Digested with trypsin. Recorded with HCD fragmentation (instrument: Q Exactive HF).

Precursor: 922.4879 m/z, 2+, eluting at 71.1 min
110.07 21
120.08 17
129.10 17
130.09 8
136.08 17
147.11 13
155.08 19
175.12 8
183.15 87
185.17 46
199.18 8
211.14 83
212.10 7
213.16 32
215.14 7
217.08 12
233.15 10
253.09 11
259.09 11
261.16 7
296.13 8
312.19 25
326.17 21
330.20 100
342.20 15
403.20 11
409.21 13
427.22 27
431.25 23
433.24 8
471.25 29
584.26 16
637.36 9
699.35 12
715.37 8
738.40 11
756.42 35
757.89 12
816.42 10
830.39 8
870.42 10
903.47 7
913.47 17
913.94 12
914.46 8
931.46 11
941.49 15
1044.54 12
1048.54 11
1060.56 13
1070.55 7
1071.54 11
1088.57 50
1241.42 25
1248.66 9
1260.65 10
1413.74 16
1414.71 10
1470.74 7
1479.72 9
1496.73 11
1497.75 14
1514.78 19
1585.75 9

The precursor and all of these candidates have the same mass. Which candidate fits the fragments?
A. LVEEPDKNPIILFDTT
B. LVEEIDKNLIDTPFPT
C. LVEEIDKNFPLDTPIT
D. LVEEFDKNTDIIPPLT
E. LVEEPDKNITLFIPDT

Answer: C
Matched b and y ions per candidate: 5 for A, 8 for B, 16 for C, 8 for D and 4 for E.

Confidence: very high, 99%
Fragment matches:
| m/z | ion |
|---|---|
| 120.08 | Imm-F |
| 183.15 | int. PL-CO |
| 185.17 | a2 |
| 211.14 | int. PL |
| 213.16 | b2 |
| 215.14 | y2-H2O |
| 217.08 | int. DT |
| 233.15 | y2 |
| 259.09 | int. EE |
| 312.19 | y3-H2O |
| 326.17 | int. PLD |
| 330.20 | y3 |
| 342.20 | b3 |
| 427.22 | int. PLDT |
| 431.25 | y4 |
| 471.25 | b4 |
| 637.36 | int. PLDTPI |
| 699.35 | b6 |
| 738.40 | y7-H2O |
| 756.42 | y7 |
| 757.89 | b13++ |
| 816.42 | y14++ |
| 903.47 | y8 |
| 941.49 | b8 |
| 1070.55 | b9-H2O |
| 1071.54 | b9-NH3 |
| 1088.57 | b9 |
| 1260.65 | y11 |
| 1413.74 | b12 |
| 1497.75 | b13-NH3 |
| 1514.78 | b13 |